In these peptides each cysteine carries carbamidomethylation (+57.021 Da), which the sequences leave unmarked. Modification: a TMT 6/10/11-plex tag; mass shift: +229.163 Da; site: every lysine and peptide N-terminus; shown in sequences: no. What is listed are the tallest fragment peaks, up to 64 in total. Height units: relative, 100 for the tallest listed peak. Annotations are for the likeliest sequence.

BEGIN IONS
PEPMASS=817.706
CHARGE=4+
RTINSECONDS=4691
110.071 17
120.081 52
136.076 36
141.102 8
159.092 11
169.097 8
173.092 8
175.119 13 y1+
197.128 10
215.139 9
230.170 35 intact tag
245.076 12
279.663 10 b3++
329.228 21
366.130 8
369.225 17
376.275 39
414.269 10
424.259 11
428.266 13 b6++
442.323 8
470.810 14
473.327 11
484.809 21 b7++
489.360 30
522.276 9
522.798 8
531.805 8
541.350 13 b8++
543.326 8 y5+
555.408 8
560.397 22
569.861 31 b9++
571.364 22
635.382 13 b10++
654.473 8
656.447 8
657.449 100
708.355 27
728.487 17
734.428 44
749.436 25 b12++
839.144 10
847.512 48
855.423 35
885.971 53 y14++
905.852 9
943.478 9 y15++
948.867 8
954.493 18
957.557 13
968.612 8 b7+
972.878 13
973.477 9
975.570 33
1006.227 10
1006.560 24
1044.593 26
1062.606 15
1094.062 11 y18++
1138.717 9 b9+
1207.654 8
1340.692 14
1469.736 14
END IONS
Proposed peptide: GRDLAILLGMLDPVEKDANNMPVTAR - probable, 90%
Modified residues: only the fixed ones
Molecular formula: C136[13C]8H245N37[15N]2O42S2
Monoisotopic mass: 3266.7885 Da
Share of listed intensity explained: 23%
Bonds covered: 10 of 25
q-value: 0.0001
Protein's organism: Mus musculus
Measured neutral mass: 3266.795 Da
Probably co-isolated: IVEYLQSYDEITAMTGDGVNDAPALK (4+), giving y1+ 376.275, b2+ 442.323, y2+ 489.360, y3+ 560.397, b3+ 571.364, y4+ 657.449, y5+ 728.487, b4+ 734.428, b5+ 847.512, y7+ 957.557, b6+ 975.570, b7+ 1062.606, b9+ 1340.692, b10+ 1469.736

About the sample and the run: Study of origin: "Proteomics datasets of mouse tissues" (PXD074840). The sample derives from Mus musculus. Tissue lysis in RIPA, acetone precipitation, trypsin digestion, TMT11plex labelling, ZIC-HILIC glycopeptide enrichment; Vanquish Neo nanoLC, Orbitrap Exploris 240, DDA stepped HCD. Protease for the digest: trypsin. Data were collected with HCD fragmentation on Orbitrap Exploris 240.